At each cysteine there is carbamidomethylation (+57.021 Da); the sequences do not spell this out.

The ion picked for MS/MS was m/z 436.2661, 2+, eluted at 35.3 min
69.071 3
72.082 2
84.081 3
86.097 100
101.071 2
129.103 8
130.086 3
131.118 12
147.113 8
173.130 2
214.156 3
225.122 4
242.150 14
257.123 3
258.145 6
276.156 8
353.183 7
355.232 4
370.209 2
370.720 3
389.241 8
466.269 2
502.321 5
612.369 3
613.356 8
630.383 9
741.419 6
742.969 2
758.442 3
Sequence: IQQLLEK (0.50); else LQQLLEK (0.50)
These differ only by I and L, which have the same mass.
Neutral mass: 870.518 Da
Matched peaks (top candidate): 84.081 immonium K-NH3 | 86.097 immonium L/I | 101.071 immonium Q | 129.103 y(1)-H2O | 130.086 y(1)-NH3 | 147.113 y(1) | 214.156 a(2) | 225.122 b(2)-NH3 | 242.150 b(2) | 257.123 internal QQ | 258.145 y(2)-H2O | 276.156 y(2) | 353.183 b(3)-NH3 | 355.232 internal QLL | 370.209 b(3) | 370.720 y(6)-H2O++ | 389.241 y(3) | 466.269 b(4)-NH3 | 502.321 y(4) | 612.369 y(5)-H2O | 613.356 y(5)-NH3 | 630.383 y(5) | 741.419 y(6)-NH3 | 758.442 y(6)

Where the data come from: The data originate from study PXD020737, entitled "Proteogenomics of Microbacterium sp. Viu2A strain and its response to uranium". In terms of species, the sample is from Microbacterium sp. The sample: strain: Viu2A. The digesting enzyme was trypsin. Acquisition instrument: Q Exactive HF.